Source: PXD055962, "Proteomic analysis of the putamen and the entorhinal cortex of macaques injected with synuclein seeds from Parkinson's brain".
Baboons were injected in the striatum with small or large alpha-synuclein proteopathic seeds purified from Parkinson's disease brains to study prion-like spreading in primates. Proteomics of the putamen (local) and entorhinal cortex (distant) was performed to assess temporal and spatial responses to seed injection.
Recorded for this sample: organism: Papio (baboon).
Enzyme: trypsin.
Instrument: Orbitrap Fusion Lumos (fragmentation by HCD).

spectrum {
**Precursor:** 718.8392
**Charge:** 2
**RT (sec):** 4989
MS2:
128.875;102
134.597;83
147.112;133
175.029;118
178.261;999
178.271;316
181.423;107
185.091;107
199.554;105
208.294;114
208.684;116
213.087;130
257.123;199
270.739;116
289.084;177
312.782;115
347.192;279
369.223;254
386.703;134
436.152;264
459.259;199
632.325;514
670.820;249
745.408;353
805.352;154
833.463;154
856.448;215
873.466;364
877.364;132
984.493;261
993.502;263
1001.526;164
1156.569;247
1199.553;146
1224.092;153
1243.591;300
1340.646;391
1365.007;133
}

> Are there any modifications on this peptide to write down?
Yes, the peptide bears acetylation on the N-terminus.

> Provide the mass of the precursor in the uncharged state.
The neutral mass is 1435.664 Da, from (m/z − 1.00728) × 2.

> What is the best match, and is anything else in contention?
(ac)-MDFQQLADVAEK (0.99)

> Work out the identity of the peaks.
{"147.112": "y1", "289.084": "b2", "347.192": "y3", "436.152": "b3", "632.325": "y6", "745.408": "y7", "805.352": "b6", "873.466": "y8", "984.493": "y9-NH3", "1001.526": "y9"}

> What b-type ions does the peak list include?
b2, b3 and b6.

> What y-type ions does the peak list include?
y1, y3, y6, y7, y8 and y9.